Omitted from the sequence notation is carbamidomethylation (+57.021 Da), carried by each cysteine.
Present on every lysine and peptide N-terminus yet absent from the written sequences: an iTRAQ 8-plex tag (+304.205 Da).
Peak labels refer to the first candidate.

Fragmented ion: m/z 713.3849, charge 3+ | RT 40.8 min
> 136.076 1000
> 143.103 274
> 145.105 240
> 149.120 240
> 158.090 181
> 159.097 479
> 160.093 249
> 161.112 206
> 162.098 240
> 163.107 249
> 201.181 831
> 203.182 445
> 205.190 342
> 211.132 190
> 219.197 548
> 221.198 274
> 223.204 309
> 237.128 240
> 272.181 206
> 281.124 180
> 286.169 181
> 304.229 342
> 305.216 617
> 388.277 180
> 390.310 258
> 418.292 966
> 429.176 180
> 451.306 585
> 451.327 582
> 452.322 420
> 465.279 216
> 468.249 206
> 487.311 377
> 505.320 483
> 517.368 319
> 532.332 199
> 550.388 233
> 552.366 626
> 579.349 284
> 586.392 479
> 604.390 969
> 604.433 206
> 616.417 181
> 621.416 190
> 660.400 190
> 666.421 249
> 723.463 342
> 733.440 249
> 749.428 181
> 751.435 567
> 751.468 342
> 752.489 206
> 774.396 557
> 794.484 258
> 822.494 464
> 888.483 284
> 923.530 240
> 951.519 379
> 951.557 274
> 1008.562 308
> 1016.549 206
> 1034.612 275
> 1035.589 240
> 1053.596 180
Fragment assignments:
| m/z | ion |
|---|---|
| 451.33 | y1 |
| 552.37 | y2 |
| 418.29 | b1 |
| 505.32 | b2 |
| 604.39 | b3 |
| 751.47 | b4 |
| 822.49 | b5 |
| 951.56 | b6 |
| 487.31 | b2-18 |
| 586.39 | b3-18 |
| 733.44 | b4-18 |
| 723.46 | a4 |
| 136.08 | immonium Y |
Candidate: LSVFAETYENQTK
ID confidence: confident
Calculated monoisotopic mass: 2137.1517 Da
Intensity explained: 32%
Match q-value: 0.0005
Measured neutral mass: 2137.133 Da

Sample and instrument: Sample organism: Felis catus. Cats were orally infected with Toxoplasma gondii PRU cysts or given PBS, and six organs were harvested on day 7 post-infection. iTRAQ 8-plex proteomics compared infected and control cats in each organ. Sample conditions: time: 7 days post-infection. Protein digestion was performed with trypsin. Recorded on TripleTOF 5600.